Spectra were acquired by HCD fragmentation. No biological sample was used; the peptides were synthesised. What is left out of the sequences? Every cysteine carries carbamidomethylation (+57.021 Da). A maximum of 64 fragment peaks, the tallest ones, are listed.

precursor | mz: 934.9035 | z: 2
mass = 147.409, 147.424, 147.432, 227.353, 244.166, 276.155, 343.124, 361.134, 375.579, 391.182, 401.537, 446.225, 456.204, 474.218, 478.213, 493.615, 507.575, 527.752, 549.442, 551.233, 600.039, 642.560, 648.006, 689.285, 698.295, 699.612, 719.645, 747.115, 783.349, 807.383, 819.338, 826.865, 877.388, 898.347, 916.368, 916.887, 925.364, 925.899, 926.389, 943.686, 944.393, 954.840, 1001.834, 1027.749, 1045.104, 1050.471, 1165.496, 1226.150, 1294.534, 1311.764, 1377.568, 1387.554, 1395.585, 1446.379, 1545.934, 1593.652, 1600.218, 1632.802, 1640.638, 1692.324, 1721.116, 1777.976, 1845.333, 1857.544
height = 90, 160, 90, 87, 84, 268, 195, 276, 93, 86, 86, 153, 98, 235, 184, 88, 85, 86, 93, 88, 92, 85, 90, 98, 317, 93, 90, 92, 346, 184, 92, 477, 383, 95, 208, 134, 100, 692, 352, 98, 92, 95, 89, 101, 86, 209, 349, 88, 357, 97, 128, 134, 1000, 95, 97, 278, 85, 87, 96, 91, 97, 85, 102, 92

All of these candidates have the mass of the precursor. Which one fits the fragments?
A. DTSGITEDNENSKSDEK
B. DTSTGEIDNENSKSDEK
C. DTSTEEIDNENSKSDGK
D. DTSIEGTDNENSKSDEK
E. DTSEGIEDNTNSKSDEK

The answer is A. b and y ion matches: 16 for A, 11 for B, 3 for C, 11 for D and 8 for E.

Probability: 99%
Fragment assignments: 1395.585 y12; 925.899 precursor-H2O²⁺; 826.865 y15²⁺; 877.388 y16²⁺; 1294.534 y11; 926.389 precursor-NH3²⁺; 1165.496 y10; 783.349 y14²⁺; 698.295 y12²⁺; 1593.652 b15; 361.134 b4; 276.155 y2; 474.218 b5; 1050.471 y9; 343.124 b4-H2O; 807.383 y7; 478.213 y4; 446.225 a5; 1377.568 y12-H2O; 689.285 y12-H2O²⁺; 456.204 b5-H2O; 819.338 b8; 391.182 y3